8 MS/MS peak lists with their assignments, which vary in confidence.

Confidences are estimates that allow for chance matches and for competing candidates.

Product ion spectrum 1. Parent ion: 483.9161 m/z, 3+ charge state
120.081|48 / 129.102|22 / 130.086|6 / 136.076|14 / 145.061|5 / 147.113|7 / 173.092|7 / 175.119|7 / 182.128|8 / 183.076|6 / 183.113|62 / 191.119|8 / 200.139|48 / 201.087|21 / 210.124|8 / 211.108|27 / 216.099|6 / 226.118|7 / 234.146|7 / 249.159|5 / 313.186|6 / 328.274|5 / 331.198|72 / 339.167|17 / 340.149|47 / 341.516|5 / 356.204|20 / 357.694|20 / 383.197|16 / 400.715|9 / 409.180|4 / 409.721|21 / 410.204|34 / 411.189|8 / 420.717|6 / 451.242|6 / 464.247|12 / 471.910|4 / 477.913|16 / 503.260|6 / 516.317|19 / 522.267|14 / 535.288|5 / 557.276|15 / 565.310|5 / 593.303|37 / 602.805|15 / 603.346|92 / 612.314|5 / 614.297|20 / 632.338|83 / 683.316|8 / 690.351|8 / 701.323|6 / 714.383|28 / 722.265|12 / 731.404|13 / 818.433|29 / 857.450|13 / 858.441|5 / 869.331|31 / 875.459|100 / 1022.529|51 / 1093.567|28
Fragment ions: 875.459: y9; 603.346: y6; 331.198: y3; 1022.529: y10; 200.139: a2; 120.081: imm. F; 340.149: b3-NH3; 410.204: b4-H2O; 818.433: y8; 1093.567: y11; 714.383: y7-NH3; 211.108: b2-NH3; 129.102: y1-H2O; 201.087: int(EA); 409.721: y8++; 357.694: y7-NH3++; 614.297: b6-H2O; 516.317: y5; 339.167: b3-H2O; 477.913: precursor-H2O+++; 557.276: b5-H2O; 602.805: y12-H2O++; 857.450: y9-H2O; 731.404: y7; 400.715: y8-H2O++; 210.124: b2-H2O; 411.189: b4-NH3; 234.146: y2; 173.092: int(EA-CO); 147.113: y1; 183.076: int(EA-H2O); 216.099: int(SQ); 130.086: y1-NH3; 503.260: y10-NH3++; 313.186: y3-H2O; 701.323: b7-H2O; 858.441: y9-NH3; 145.061: int(GS)
Peptide matches:
1) QVEAFGSQSGKPSK: very high

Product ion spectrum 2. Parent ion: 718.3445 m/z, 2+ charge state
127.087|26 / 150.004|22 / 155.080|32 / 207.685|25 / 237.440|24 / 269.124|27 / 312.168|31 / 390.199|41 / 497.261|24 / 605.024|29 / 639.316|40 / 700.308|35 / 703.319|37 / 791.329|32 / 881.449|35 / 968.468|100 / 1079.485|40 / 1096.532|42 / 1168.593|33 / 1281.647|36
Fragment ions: 968.468: y9; 1096.532: y10; 390.199: y3; 1079.485: y10-NH3; 881.449: y8; 155.080: b2; 269.124: b3; 127.087: a2
Peptide matches:
1) GPNAQSSASFVDQK: high

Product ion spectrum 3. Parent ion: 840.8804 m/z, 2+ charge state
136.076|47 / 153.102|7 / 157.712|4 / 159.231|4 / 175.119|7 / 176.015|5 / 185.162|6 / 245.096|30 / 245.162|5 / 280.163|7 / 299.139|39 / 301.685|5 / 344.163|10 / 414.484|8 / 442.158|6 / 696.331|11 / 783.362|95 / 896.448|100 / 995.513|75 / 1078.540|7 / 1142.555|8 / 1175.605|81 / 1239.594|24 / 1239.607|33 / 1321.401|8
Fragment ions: 896.448: y7; 783.362: y6; 1175.605: y10-CH4SO; 995.513: y8; 136.076: imm. Y; 299.139: a2; 1239.607: y10; 245.096: int(PM[+15.9949]); 696.331: y5; 344.163: int(PM[+15.9949]V); 1142.555: y9; 175.119: y1; 442.158: b3
Peptide matches:
1) YYDPM[+15.9949]VLSYQTER: very high

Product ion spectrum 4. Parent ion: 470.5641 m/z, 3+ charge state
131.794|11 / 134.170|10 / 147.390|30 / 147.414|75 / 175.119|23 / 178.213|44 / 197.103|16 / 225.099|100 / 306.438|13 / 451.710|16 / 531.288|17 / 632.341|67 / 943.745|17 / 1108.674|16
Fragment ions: 225.099: b2; 632.341: y5; 175.119: y1; 531.288: y4; 197.103: a2
Peptide matches:
1) SHLTDSHTNLER: high

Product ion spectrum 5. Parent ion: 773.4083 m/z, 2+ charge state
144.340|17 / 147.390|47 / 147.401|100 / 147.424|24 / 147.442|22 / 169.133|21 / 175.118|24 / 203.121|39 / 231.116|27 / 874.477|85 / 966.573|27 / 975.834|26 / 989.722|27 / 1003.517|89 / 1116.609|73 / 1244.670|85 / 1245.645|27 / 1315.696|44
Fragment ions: 1003.517: y9; 1244.670: y12; 874.477: y8; 1116.609: y10; 1315.696: y13; 203.121: a2; 231.116: b2; 175.118: y1
Peptide matches:
1) VMAGALEGELFVGPR: high

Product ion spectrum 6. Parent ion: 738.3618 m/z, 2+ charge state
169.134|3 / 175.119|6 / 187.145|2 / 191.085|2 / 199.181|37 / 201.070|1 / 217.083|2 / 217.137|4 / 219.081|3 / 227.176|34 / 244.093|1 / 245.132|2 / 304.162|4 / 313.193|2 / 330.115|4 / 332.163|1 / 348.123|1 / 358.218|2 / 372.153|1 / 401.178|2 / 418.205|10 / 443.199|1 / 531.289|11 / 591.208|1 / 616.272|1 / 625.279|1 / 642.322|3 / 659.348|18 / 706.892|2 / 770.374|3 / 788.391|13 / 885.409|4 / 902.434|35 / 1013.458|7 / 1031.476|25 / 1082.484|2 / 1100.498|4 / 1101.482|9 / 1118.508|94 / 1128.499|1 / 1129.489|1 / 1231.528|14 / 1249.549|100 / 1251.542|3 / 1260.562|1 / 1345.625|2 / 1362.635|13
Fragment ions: 1249.549: y10; 1118.508: y9; 199.181: a2; 902.434: y7; 227.176: b2; 1031.476: y8; 659.348: y5; 1231.528: y10-H2O; 788.391: y6; 1362.635: y11; 531.289: y4; 418.205: y3; 1101.482: y9-NH3; 1013.458: y8-H2O; 175.119: y1; 217.137: int(LM-CO); 1100.498: y9-H2O; 885.409: y7-NH3; 304.162: y2; 770.374: y6-H2O; 642.322: y5-NH3; 219.081: int(MS); 358.218: b3; 191.085: int(MS-CO); 245.132: int(LM); 217.083: int(SE); 401.178: y3-NH3; 332.163: int(LMS); 348.123: int(MSE); 244.093: int(EN); 201.070: int(MS-H2O); 625.279: y10++; 372.153: int(NEQ); 616.272: y10-H2O++
Peptide matches:
1) ILMSENEQLNER: very high

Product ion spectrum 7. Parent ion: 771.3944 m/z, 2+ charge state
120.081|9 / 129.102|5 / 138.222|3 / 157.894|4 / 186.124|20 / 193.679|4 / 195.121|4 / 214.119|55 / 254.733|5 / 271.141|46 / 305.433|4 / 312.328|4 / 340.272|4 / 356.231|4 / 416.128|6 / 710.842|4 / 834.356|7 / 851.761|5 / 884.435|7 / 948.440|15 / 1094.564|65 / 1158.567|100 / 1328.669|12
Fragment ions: 1158.567: y10; 1094.564: y10-CH4SO; 214.119: b2; 271.141: b3; 186.124: a2; 948.440: y8; 1328.669: y12; 884.435: y8-CH4SO; 129.102: y1-H2O
Peptide matches:
1) NVGLPIAMM[+15.9949]LHSDK: low
2) NVGLPIAM[+15.9949]MLHSDK: low
Localization is not certain.

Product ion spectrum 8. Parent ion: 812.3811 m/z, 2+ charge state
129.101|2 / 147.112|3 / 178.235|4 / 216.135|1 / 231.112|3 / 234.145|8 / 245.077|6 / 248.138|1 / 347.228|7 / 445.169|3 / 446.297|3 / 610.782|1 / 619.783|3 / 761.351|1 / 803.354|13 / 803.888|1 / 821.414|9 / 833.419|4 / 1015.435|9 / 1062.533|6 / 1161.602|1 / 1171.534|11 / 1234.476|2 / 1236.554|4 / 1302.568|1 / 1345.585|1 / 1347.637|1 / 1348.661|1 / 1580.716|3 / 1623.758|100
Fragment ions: 1623.758: precursor; 803.354: y6; 1171.534: y9; 1015.435: y8; 821.414: b7; 1302.568: b11
Peptide matches:
1) [-17.0265]-QLIDRPDGTYC[+57.0215]FR: high

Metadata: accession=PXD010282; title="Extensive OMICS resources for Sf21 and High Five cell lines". The study covers Spodoptera frugiperda and Trichoplusia ni. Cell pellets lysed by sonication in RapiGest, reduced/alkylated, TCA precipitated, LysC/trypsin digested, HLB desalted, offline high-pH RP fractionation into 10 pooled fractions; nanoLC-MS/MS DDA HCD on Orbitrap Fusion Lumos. The proteins underwent trypsin digestion. Note that fragments of known charge are reported as if singly charged.